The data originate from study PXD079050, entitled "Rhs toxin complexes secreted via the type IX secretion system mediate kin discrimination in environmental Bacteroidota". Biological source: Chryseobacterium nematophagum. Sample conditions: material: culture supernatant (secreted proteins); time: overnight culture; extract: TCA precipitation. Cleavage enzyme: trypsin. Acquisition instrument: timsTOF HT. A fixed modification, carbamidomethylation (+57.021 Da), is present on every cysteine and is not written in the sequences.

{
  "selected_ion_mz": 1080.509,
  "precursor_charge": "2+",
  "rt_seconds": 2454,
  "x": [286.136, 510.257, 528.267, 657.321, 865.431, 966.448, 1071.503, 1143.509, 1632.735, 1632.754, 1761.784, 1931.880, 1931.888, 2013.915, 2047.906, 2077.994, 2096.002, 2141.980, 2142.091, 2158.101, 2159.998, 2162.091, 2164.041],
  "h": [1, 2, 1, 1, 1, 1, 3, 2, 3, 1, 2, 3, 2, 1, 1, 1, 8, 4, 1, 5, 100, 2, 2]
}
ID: IDGIETM(ox)QIYDHAFYAEK (confidence 90%)
Modified residues: oxidation on M7
Calculated mass: 2158.9881 Da
Share of listed intensity explained: 81%
Backbone bonds with an ion: 9 of 17
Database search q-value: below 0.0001
Matched peaks: 2160.00 is p, 1071.50 is p-H2O++, 1632.74 is y13, 1931.89 is y16, 1143.51 is y9, 1761.78 is y14, 510.26 is y4, 657.32 is y5, 865.43 is y7, 528.27 is b5, 2013.92 is b17, 286.14 is b3, 966.45 is y16++